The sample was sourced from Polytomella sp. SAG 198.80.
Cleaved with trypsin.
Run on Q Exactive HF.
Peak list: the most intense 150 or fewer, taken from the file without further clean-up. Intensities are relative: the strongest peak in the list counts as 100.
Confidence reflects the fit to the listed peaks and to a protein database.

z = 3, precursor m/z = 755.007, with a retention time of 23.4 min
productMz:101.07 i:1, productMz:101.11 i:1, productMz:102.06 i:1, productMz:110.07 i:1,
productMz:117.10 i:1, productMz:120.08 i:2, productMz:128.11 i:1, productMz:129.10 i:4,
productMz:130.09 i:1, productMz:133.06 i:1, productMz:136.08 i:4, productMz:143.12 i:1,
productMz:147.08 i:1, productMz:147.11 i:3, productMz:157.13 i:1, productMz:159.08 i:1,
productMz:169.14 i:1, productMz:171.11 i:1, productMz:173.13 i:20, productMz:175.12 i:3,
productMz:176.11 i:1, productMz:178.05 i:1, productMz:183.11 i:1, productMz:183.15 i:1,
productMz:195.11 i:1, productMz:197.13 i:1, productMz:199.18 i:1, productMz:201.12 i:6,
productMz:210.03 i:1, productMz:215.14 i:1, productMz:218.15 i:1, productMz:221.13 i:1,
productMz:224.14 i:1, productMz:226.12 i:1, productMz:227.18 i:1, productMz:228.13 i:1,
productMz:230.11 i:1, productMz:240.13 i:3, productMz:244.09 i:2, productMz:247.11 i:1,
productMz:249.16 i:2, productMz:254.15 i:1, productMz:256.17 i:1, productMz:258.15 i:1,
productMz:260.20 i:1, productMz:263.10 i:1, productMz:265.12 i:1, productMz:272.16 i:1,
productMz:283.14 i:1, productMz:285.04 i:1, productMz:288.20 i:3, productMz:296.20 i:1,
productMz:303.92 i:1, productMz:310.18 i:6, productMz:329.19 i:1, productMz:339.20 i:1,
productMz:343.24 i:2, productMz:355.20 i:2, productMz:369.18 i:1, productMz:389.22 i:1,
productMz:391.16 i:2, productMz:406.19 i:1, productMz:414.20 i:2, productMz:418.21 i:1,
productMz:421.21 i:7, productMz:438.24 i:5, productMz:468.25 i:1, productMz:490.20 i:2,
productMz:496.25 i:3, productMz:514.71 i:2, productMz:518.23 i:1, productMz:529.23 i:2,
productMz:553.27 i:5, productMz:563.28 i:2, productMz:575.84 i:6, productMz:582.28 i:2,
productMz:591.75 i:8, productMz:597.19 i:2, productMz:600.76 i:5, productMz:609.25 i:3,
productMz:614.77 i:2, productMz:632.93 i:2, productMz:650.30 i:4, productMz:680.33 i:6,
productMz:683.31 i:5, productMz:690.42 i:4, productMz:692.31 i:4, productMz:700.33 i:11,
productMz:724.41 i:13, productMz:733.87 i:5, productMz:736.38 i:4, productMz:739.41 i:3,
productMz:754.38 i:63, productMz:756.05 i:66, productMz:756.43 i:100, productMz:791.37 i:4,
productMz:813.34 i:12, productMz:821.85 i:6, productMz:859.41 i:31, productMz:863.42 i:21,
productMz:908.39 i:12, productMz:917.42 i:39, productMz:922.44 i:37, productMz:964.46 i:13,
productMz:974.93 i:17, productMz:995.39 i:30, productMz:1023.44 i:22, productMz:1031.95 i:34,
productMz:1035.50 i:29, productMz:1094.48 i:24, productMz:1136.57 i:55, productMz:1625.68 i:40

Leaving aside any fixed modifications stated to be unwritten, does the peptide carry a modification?
Yes. Modification(s): deamidation on N4.

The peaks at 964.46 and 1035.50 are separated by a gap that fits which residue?
gap=71.04; residue=alanine (A); residue mass=71.04

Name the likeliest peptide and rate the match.
  TVNN[Deamidated]DHDRFQATYFDQYK 0.98

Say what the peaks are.
917.42 y14++, 1031.95 y16++, 1035.50 y8, 1023.44 y16-NH3++, 173.13 a2, 974.93 y15++, 964.46 y7, 700.33 y5, 421.21 y3-NH3, 310.18 y2, 201.12 b2, 553.27 y4, 733.87 y11++, 683.31 y5-NH3, 438.24 y3, 791.37 y12++, 136.08 Y immonium, 129.10 y1-H2O, 650.30 b11++, 692.31 b12-NH3++, 147.11 y1, 614.77 b10++, 582.28 y9++, 120.08 F immonium, 391.16 int FDQ, 130.09 y1-NH3, 101.07 Q immonium, 110.07 H immonium, 183.11 b2-H2O, 147.08 y2-NH3++, 101.11 K immonium

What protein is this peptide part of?
acetate--CoA ligase (A6XGS5, Polytomella parva), residues 68 to 85.

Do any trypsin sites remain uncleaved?
Number missed: 1, directly after R8.

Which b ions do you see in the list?
b2, b10 and b11.